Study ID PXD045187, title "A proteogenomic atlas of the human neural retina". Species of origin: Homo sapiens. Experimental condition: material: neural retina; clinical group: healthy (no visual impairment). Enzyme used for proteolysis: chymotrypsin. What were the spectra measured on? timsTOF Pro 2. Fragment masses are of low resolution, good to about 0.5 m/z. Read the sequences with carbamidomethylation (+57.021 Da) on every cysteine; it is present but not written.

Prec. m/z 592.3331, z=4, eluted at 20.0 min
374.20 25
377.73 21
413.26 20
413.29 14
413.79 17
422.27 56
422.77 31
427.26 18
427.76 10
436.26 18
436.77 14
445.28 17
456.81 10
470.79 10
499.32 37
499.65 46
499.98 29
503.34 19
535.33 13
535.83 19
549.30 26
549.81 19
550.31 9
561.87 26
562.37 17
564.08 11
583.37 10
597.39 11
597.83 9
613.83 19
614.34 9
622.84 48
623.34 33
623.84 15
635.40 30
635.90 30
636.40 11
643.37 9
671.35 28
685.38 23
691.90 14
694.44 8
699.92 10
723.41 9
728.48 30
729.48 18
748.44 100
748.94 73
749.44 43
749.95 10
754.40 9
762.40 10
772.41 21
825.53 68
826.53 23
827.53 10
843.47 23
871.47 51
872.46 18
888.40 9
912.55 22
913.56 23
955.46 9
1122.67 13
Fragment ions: 503.34: y4, 728.48: y6 +PK, 825.53: y7 +P, 413.26: y7^2, 912.55: y8 +S, 456.81: y8^2, 1122.67: y10 +PL, 561.87: y10^2, 635.40: y11^2 +F, 699.92: y12^2 +E, 748.44: y13^2 +P, 499.65: y13^3, 685.38: b6, 772.41: b7 +S, 871.47: b8 +V, 436.26: b8^2, 549.30: b10^2 +PE, 622.84: b11^2 +F, 671.35: b12^2 +P, 754.40: b7-H2O, 613.83: b11-H2O^2, 843.47: a8, 729.48: y6 isotope, 826.53: y7 isotope, 872.46: b8 isotope
Candidate peptides:
#1 SPRSKESVPEFPLSPPKKKDL, 0.99
PTMs: none
Molecular formula: C107H176N28O32
Error: +1.2 ppm
From protein: Stathmin (STMN1, P16949)
Location: 25-45
Species: Homo sapiens
Order not fixed by the main ion series: S1-E6, P16-K17, K18-L21